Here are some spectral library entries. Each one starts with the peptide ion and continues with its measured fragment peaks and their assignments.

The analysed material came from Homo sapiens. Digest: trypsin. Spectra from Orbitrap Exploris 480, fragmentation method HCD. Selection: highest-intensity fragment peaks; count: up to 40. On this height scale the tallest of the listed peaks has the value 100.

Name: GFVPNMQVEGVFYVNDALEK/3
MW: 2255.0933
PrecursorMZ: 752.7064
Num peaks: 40
120.081 100 F immonium
129.102 24 y1-H2O
130.087 9 y1-NH3
136.076 55 Y immonium
147.113 15 y1
159.092 13
175.119 20
177.103 33 a2
205.097 38 b2
212.103 21 internal-PN
215.140 9 internal-LE-CO
217.137 9
221.128 31
228.470 29
243.135 8 internal-LE
249.124 8
283.145 14
301.115 9 internal-NDA
304.165 8 b3
322.188 9
343.145 10 internal-PNM
460.278 10 y4
471.198 19
565.288 36
570.270 14 internal-PNMQV
575.300 8 y5
678.370 17
689.346 35 y6
749.413 15
756.327 10
788.417 32 y7
855.408 8 b8-H2O
951.475 32 y8
1027.495 14
1098.550 18 y9
1099.535 16
1142.531 15
1254.642 7 y11
1257.549 28
1383.672 8 y12
Conf.: very strong

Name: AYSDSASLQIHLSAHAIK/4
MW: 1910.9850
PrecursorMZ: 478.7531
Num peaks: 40
120.081 8
129.102 14 y1-H2O
130.086 5 y1-NH3
131.081 10 internal-SA-CO
136.076 100 Y immonium
147.113 10 y1
157.061 17
159.076 5 internal-SA
169.133 4
173.129 9 internal-SL-CO
175.071 15 internal-SD-CO
175.119 7
185.056 4 internal-SD-H2O
201.123 5 internal-SL
203.066 17 internal-SD
207.113 46 a2
223.109 4
228.097 3
228.464 9
235.107 10 b2
242.150 4 internal-LQ
260.197 5 y2
272.088 8 internal-SDS-H2O
290.096 4 internal-SDS
329.182 5 internal-SLQ
331.236 4 y3
438.755 7 y8^2
495.294 4 y9^2
529.790 5
550.324 6 y10-H2O^2
550.816 6 y10-NH3^2
559.322 5 y10^2
626.363 8 y6
659.384 12 y12^2
694.903 5 y13^2
738.424 4 y14^2
739.445 11 y7
876.504 15 y8
989.589 7 y9
1117.644 4 y10
Conf.: very strong